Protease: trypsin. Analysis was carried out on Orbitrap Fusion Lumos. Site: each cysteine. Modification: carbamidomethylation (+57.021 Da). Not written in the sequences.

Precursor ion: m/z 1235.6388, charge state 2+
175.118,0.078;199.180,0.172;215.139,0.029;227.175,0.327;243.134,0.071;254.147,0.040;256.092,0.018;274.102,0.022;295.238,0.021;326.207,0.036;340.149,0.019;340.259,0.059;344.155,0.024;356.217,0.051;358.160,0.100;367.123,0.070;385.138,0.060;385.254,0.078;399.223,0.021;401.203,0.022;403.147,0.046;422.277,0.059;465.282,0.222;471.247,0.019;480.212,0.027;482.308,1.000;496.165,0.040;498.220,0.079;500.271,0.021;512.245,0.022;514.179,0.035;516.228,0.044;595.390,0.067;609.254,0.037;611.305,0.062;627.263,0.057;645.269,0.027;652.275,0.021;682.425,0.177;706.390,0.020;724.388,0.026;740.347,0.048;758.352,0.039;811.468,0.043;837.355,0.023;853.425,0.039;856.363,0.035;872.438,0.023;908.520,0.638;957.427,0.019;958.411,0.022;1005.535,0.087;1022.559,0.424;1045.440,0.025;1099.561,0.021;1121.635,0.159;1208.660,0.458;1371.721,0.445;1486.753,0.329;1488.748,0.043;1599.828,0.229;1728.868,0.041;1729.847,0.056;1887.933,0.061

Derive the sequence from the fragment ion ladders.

The 2+ precursor at m/z 1235.6388 corresponds to a neutral mass of 2469.263 Da.

y ions: C-terminus first, starting mass water plus a proton (19.018):
y1 175.118: +156.100 = R
y3 385.254: +210.136 = possibly L/I + P (order not shown)
y4 482.308: +97.054 = P
y5 595.390: +113.082 = L/I
y6 682.425: +87.035 = S
y7 811.468: +129.043 = E
y8 908.520: +97.052 = P
y9 1022.559: +114.039 = N
y10 1121.635: +99.076 = V
y11 1208.660: +87.025 = S
y12 1371.721: +163.061 = Y
y13 1486.753: +115.032 = D
y14 1599.828: +113.075 = L/I
y15 1728.868: +129.040 = E
Delta (MH+ - last y): 741.40 = a stretch that the mass alone does not identify

The b ions, taken from the N-terminus, build up from a proton (1.007):
b2 227.175: +226.168 = perhaps L/I + L/I
b3 340.259: +113.084 = L/I
b(n) 1099.561: +759.302 = a stretch that the mass alone does not identify

From b 340.259, y 1728.868 and the neutral mass: 402.15 = a stretch that the mass alone does not identify

Sequence with mass gaps: [gap 226.168]L[gap 402.15]ELDYSVNPESLP[gap 210.136]R. L is written for L/I.

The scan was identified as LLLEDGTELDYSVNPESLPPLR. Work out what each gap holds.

The gap of 226.168 is LL, calculated 226.168.
The gap of 402.15 is EDGT, calculated 402.139.
The gap of 210.136 is PL, calculated 210.137.
Total: 2469.264 Da calculated, 2469.263 Da from the precursor.

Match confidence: confident, 99%
Peak labels: 175.12 is y(1), 199.18 is a(2), 215.14 is internal LE-28, 227.18 is b(2), 243.13 is internal LE, 256.09 is internal DGT-18, 274.10 is internal DGT, 340.15 is internal LED-18, 340.26 is b(3), 356.22 is internal LLE, 358.16 is internal LED, 385.25 is y(3), 401.20 is internal GTEL, 403.15 is internal EDGT, 465.28 is y(4)-17, 471.25 is internal LLED, 482.31 is y(4), 595.39 is y(5), 682.43 is y(6), 724.39 is b(7)-18, 811.47 is y(7), 853.43 is b(8)-18, 908.52 is y(8), 1005.54 is y(9)-17, 1022.56 is y(9), 1099.56 is b(10), 1121.64 is y(10), 1208.66 is y(11), 1371.72 is y(12), 1486.75 is y(13), 1599.83 is y(14), 1728.87 is y(15)